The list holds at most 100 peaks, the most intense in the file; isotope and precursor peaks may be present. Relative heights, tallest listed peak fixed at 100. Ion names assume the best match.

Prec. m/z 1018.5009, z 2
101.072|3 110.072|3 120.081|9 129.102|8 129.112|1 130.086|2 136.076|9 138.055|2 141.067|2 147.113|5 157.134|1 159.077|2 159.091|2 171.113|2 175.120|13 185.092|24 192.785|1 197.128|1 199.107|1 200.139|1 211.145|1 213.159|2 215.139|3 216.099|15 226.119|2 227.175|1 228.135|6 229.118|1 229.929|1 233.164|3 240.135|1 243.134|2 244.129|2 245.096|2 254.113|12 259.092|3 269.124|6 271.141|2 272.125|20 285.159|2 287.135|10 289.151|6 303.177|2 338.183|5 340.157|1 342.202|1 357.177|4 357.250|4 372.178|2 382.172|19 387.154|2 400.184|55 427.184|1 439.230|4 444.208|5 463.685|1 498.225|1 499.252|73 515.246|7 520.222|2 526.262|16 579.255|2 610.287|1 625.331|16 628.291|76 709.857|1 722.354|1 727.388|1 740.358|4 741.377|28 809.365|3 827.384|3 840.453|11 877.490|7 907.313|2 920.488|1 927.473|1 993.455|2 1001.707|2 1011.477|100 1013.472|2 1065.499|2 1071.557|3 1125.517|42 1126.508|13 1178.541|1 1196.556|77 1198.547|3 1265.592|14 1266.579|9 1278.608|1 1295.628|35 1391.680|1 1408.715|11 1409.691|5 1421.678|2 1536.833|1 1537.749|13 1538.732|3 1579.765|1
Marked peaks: y1 +R (175.120), y2 +Y (338.183), y3 +T (439.230), y4 +S (526.262), y5 +V (625.331), y6 +D (740.358), y7 +S (827.384), y9 +PS (1011.477), y10 +N (1125.517), y11 +A (1196.556), y12 +V (1295.628), y13 +L (1408.715), y14 +E (1537.749), b2 +[Acetyl]-AA (185.092), b3 +S (272.125), b4 +Q (400.184), b5 +V (499.252), b6 +E (628.291), b7 +L (741.377), b8 +V (840.453), y6-H2O (722.354), y9-H2O (993.455), y11-H2O (1178.541), y12-NH3 (1278.608), y13-NH3 (1391.680), b3-H2O (254.113), b4-H2O (382.172), b6-H2O (610.287), b16-H2O (1579.765), a3 (244.129), int. AS-H2O (141.067), int. AS (159.077), int. VA (171.113), int. QV-CO (200.139), int. LV (213.159), int. EL-CO (215.139), int. SQ (216.099), int. QV (228.135), int. VE (229.118), int. EL (243.134), int. ASQ-H2O (269.124), int. ASQ (287.135), int. VEL (342.202), int. QVE (357.177), int. PSSD (387.154), int. SQVE (444.208), immonium Q (101.072), immonium Y (136.076)
Candidates, best first:
1. [Acetyl]-AASQVELVANPSSDVSTYR (99%)
Formula: C86H138N24O33
Theoretical neutral mass: 2034.9858 Da
Bond coverage: 16 of 18
Species: Trypanosoma brucei
Stretches of unproven order: A1-A2, P11-S12

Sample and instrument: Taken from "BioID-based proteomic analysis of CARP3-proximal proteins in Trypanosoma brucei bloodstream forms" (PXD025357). The specimen is from Trypanosoma brucei. The sample: material: cells; time: bloodstream form. Peptides were produced with trypsin as the protease. Mass spectrometer: Q Exactive. Fragment m/z values are singly charged equivalents where a charge could be assigned, and as recorded otherwise.